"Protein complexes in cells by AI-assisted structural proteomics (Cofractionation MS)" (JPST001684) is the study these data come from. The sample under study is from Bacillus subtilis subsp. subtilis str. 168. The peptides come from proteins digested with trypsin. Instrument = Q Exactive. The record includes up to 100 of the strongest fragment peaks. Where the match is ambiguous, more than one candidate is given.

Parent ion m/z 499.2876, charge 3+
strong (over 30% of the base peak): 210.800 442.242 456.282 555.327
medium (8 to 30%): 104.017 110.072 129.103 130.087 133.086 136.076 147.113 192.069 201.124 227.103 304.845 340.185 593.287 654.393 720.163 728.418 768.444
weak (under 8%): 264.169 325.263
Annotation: 129.103 = y1-H2O, 130.087 = y1-NH3, 147.113 = y1, 340.185 = int(PEI), 442.242 = b4, 555.327 = b5, 654.393 = b6, 728.418 = y6, 768.444 = b7
Putative peptide: GRIDLVNPEILEK
Confidence in the match: good
Next best: none found
Modified residues: none
Monoisotopic mass: 1494.8406 Da
Error: +0.3 ppm
Matched intensity: 36%
Bonds covered: 5 of 12
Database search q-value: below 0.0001
Source protein: Peptide deformylase 1 (defA, P94462)
Residues the ladder does not order: G1-D4, P8-E12